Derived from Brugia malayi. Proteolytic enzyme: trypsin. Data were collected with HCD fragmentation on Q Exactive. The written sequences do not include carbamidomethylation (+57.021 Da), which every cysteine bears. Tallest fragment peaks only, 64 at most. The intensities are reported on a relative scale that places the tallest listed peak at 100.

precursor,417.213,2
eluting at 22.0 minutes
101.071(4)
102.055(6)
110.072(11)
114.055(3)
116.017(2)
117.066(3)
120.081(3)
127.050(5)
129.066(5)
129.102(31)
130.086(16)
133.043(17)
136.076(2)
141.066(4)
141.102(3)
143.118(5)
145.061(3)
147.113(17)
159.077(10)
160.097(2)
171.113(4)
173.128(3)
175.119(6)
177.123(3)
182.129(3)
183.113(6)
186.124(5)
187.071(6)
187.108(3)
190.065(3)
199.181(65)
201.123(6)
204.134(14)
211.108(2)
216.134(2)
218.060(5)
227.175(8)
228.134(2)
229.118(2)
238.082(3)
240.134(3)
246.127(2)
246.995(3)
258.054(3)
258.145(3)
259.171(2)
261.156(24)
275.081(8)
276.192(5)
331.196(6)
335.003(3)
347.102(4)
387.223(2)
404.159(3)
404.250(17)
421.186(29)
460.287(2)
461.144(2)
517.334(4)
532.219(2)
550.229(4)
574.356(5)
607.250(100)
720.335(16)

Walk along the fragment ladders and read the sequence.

The precursor's neutral mass is 832.411 Da, given m/z 417.213 and charge 2+.

y series read C-terminus first; origin at water plus a proton (19.018):
y1 147.113: +128.095 = K
y2 204.134: +57.021 = G
y3 261.156: +57.022 = G
y4 421.186: +160.030 = C(+57.02)
y5 550.229: +129.043 = E
y6 607.250: +57.021 = G
y7 720.335: +113.085 = L/I
MH+ minus the last y ion: 113.08 = L/I

Sequence matched: LIGECGGK (theoretical mass 832.411 Da). The steps do not tell L from I, so the letters chosen there are not shown by the ladders.

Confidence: 99%
Annotation:
m/z 102.055: imm(E)
m/z 129.102: y1-H2O
m/z 130.086: y1-NH3
m/z 133.043: imm(C(cam))
m/z 143.118: int. IG-CO
m/z 147.113: y1
m/z 159.077: int. GE-CO
m/z 171.113: int. IG
m/z 186.124: y2-H2O
m/z 187.071: int. GE
m/z 187.108: y2-NH3
m/z 190.065: int. CG-CO
m/z 199.181: a2
m/z 204.134: y2
m/z 218.060: int. CG
m/z 227.175: b2
m/z 261.156: y3
m/z 275.081: int. CGG
m/z 347.102: int. GEC
m/z 404.159: y4-NH3
m/z 421.186: y4
m/z 532.219: y5-H2O
m/z 550.229: y5
m/z 607.250: y6
m/z 720.335: y7